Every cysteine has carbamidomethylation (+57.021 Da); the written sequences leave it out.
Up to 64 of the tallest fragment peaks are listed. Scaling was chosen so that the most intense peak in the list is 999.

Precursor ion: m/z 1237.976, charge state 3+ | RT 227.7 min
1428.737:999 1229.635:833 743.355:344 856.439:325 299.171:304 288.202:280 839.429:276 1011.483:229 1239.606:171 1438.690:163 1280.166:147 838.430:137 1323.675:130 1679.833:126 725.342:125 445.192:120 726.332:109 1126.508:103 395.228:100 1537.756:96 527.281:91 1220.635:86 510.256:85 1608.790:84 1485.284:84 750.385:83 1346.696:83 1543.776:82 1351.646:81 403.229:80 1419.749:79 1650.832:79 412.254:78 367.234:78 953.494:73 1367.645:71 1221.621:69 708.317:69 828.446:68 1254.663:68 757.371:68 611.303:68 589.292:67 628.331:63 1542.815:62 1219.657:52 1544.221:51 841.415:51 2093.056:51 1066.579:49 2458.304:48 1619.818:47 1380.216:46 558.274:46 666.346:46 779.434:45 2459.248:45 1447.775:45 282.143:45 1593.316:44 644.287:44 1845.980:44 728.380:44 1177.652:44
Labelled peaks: 1428.737 y28++, 1229.635 y24++, 743.355 b7, 856.439 b8, 299.171 b3, 288.202 y2, 839.429 y7, 1011.483 y9, 1239.606 y11, 1438.690 y13, 1280.166 y25++, 838.430 b8-H2O, 1323.675 y26++, 1679.833 y16, 725.342 b7-H2O, 445.192 internal-IDTD, 726.332 b7-NH3, 1126.508 y10, 395.228 b4-NH3, 1537.756 y14, 527.281 b5, 1220.635 y24-H2O++, 510.256 b5-NH3, 1608.790 y15, 1485.284 y29++, 403.229 y3, 1419.749 y28-H2O++, 1650.832 y32++, 412.254 b4, 953.494 b9, 1367.645 y12, 828.446 a8, 1254.663 b12, 611.303 b6-NH3, 589.292 y5, 628.331 b6, 1066.579 b10, 1380.216 y27++, 282.143 b3-NH3, 1593.316 y31++
Potential peptides:
1. QAVIDTDLPLSTPPTAGELIAAVAQLDGDHLADDLR | 0.99
Chemical formula: C161H263N43O57
Calculated mass: 3710.9003 Da
Explained intensity: 83%
Measured neutral mass: 3710.906 Da
Stretches of unproven order: Q1-V3, P13-I20, G28-D29, H30-L31, A32-D33, L35-R36

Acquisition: Protease for the digest: trypsin. Note that the data were acquired on Q Exactive with HCD fragmentation.